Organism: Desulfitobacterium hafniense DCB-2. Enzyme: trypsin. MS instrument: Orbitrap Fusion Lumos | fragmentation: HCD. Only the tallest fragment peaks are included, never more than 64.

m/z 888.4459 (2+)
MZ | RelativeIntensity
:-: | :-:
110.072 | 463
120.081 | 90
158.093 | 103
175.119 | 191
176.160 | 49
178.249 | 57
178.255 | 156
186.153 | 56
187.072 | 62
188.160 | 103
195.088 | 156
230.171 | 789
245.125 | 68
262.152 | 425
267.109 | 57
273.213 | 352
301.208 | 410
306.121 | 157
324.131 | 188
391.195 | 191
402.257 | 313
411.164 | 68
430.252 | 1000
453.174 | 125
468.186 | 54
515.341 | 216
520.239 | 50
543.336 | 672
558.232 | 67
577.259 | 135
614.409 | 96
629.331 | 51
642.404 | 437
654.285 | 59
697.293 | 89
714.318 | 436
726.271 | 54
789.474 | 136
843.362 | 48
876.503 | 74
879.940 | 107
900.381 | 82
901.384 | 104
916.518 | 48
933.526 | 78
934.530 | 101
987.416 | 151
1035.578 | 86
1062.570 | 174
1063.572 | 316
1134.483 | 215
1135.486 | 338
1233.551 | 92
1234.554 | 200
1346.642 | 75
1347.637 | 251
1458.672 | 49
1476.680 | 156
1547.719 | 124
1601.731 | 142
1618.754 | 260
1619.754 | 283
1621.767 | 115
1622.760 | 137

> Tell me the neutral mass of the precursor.
Subtract 1.00728 from the m/z and multiply the result by 2: 1774.877 Da.

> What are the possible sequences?
[+229.1629]-AELVFSGEHGEESR
P(correct): 99%
Other possibilities: n/a

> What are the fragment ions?
  110.072 imm H
  120.081 imm F
  158.093 y1-NH3
  175.119 y1
  187.072 int(GE)
  195.088 int(HG)
  230.171 cleaved tag
  245.125 y2-NH3
  262.152 y2
  267.109 int(EH)
  273.213 a1
  301.208 b1
  306.121 int(GEH-H2O)
  324.131 int(GEH)
  391.195 y3
  402.257 a2
  411.164 int(SGEH)
  430.252 b2
  453.174 int(EHGE)
  515.341 a3
  520.239 y4
  543.336 b3
  577.259 y5
  614.409 a4
  642.404 b4
  697.293 y6-NH3
  714.318 y6
  789.474 b5
  843.362 y7
  876.503 b6
  900.381 y8
  933.526 b7
  987.416 y9
  1062.570 b8
  1134.483 y10
  1233.551 y11
  1346.642 y12

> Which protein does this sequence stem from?
Isocitrate dehydrogenase [NADP] (Dhaf_1523, B8FP50), residues 152 to 165.